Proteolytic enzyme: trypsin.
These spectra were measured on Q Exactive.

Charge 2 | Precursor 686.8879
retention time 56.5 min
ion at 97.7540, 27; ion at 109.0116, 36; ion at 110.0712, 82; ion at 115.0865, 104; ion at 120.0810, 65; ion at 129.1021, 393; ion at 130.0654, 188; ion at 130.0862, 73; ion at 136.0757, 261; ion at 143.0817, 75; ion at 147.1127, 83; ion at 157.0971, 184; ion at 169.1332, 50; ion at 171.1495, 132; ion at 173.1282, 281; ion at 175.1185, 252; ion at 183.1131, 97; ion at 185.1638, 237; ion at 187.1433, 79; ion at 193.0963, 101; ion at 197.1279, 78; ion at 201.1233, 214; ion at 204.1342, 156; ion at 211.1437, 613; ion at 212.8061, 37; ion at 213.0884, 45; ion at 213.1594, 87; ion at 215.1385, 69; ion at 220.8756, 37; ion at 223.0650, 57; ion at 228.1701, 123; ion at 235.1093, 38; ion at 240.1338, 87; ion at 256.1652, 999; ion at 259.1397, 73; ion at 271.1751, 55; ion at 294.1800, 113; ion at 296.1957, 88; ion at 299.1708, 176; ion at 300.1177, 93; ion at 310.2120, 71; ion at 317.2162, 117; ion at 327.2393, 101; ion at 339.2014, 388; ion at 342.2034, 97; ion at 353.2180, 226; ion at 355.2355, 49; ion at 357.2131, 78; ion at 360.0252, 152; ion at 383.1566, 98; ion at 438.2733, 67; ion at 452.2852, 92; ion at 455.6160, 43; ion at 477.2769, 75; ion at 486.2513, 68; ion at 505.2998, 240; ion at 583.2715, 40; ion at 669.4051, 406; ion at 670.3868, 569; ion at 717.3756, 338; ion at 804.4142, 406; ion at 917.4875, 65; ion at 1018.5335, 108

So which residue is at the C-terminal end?
The residue is lysine (K).

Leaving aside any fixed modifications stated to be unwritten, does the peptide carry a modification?
No, nothing to report.

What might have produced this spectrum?
#1 VGVVTISPDSTLGK (0.99)

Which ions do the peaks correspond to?
256.1652 b3, 804.4142 y8, 129.1021 a2, 717.3756 y7, 505.2998 y5, 157.0971 b2, 204.1342 y2, 228.1701 a3, 317.2162 y3, 1018.5335 y10, 327.2393 a4, 300.1177 internal-SPD, 147.1127 y1, 357.2131 internal-GVVT, 130.0862 y1-NH3, 438.2733 b5-H2O, 917.4875 y9, 355.2355 b4

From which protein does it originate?
3-hexulose-6-phosphate isomerase (hxlB, A0A0B6A8K8), residues 108 to 121.

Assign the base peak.
Identity of m/z 256.1652: b3 - the first 3 residues (VGV), charge 1+.

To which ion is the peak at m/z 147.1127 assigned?
The ion y1 gives the peak at m/z 147.1127; it corresponds to the last residue (K), charge 1+.

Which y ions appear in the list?
y1, y2, y3, y5, y7, y8, y9 and y10.